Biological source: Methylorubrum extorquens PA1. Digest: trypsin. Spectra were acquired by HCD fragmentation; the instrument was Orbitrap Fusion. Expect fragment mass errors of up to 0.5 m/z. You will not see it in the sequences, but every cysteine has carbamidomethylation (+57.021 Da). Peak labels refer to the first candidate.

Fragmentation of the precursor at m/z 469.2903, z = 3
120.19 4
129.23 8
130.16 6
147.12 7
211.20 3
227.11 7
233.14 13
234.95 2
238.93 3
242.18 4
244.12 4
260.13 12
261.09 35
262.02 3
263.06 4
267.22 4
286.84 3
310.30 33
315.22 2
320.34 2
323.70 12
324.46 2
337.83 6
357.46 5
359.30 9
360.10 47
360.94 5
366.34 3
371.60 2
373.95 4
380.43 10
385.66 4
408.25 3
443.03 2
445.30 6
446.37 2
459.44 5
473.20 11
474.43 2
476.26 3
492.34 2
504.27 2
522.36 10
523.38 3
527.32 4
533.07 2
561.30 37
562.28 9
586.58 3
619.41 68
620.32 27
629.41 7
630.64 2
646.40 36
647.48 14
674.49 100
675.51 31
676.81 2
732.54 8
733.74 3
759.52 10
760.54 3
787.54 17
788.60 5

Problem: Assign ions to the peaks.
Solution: 147.12 = y1 +K, 260.13 = y2 +I, 359.30 = y3 +V, 522.36 = y4 +Y, 619.41 = y5 +P, 310.30 = y5^2+, 732.54 = y6 +L, 244.12 = b2 +SR, 561.30 = b5 +FLG, 674.49 = b6 +L, 337.83 = b6^2+, 787.54 = b7 +L, 129.23 = y1-18, 242.18 = y2-18, 227.11 = b2-17, 759.52 = a7, 120.19 = F immonium, 523.38 = y4 M+1, 562.28 = b5 M+1, 620.32 = y5 M+1, 675.51 = b6 M+1, 733.74 = y6 M+1, 788.60 = b7 M+1

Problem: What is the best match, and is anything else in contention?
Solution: SRFLGLLPYVIK, probability 99%

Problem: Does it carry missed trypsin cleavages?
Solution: The missed-cleavage count is 1, with no cut after R2.